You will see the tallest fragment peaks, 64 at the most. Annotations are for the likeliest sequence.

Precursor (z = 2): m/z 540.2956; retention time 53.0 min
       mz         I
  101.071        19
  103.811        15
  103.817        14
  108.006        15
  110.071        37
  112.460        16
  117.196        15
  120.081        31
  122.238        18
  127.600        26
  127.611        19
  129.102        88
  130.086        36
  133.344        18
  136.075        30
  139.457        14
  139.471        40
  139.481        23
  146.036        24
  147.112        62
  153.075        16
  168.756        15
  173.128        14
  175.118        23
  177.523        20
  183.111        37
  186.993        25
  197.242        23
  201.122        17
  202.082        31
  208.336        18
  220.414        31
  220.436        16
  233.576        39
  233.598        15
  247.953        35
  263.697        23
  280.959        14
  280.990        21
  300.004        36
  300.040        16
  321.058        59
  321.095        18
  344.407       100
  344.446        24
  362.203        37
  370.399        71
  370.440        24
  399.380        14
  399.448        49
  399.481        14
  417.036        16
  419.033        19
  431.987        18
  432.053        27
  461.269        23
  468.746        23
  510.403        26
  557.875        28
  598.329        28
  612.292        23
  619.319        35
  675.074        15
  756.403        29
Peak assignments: {"y1-H2O": 129.102, "y1": 147.112, "y3": 362.203, "a2": 183.111, "H immonium": 110.071, "y1-NH3": 130.086, "b6": 619.319, "y7": 756.403, "y5": 598.329, "y4": 461.269, "Q immonium": 101.071}
Peptide matches:
1. [Gln->pyro-Glu]-QVLGTHVSQK (very high)
Modifications: cyclisation to pyroglutamate on the N-terminus
Calculated monoisotopic mass: 1078.5771 Da
Mass error: -0.4 ppm
Matched intensity: 24%
Bond coverage: 5 of 9
Protein match: Alanine--tRNA ligase (alaS, Q8X3W8)
Protein positions: 576-585
Measured neutral mass: 1078.577 Da

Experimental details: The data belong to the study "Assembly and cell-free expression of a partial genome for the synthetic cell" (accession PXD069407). A multicistronic plasmid carrying several genes relevant to a synthetic cell, forming a partial minimal genome, was expressed in the recombinant PURE cell-free system. Recorded for this sample: material: cell-free expression reaction (PURE system); time: 16 h at 37 °C; extract: tryptic digest. Enzymatic digestion was performed using trypsin. For these measurements the instrument was Q Exactive.